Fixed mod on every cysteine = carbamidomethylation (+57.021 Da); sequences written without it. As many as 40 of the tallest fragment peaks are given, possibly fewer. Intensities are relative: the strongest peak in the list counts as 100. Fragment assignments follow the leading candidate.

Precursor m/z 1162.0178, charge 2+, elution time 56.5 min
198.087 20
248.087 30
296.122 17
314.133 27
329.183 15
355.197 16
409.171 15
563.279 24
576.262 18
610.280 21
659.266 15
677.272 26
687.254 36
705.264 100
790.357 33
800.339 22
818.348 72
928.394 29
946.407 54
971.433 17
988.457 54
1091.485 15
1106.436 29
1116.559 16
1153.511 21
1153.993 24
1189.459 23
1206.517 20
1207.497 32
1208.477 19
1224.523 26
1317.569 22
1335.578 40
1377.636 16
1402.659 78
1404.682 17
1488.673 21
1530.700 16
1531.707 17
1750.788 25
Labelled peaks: {"248.087": "y2 +ND", "576.262": "y6", "988.457": "y10", "1116.559": "y11 +K", "1377.636": "y13 +CT", "705.264": "b6", "818.348": "b7 +I", "946.407": "b8 +Q", "1106.436": "b9 +C", "1335.578": "b11 +TK", "971.433": "y10-NH3", "1488.673": "y14-NH3", "687.254": "b6-H2O", "800.339": "b7-H2O", "928.394": "b8-H2O", "1317.569": "b11-H2O", "677.272": "a6", "790.357": "a7", "1153.511": "parent-NH3^2", "296.122": "int PDT-H2O", "314.133": "int PDT", "329.183": "int GSAL"}
Peptide matches:
#1 ESGYMHIQCTKPDTVGSALND - high, 90%
Elemental formula: C96H151N27O36S2
Calculated mass: 2322.0256 Da
Error: -2.0 ppm
Matched intensity: 63%
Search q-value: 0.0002
Protein match: Epoxide hydrolase 1 (EPHX1, P07099)
Organism: Homo sapiens
Peptide ends: one end was not made by the enzyme

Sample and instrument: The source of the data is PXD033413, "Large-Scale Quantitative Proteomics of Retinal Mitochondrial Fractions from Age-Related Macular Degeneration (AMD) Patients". Sample: Homo sapiens. Sample conditions: material: retinal pigment epithelium, organelle-enriched fraction; clinical group: early AMD (Minnesota Grading System stage 2). The enzyme used for digestion was trypsin. Instrument: Orbitrap Fusion Lumos.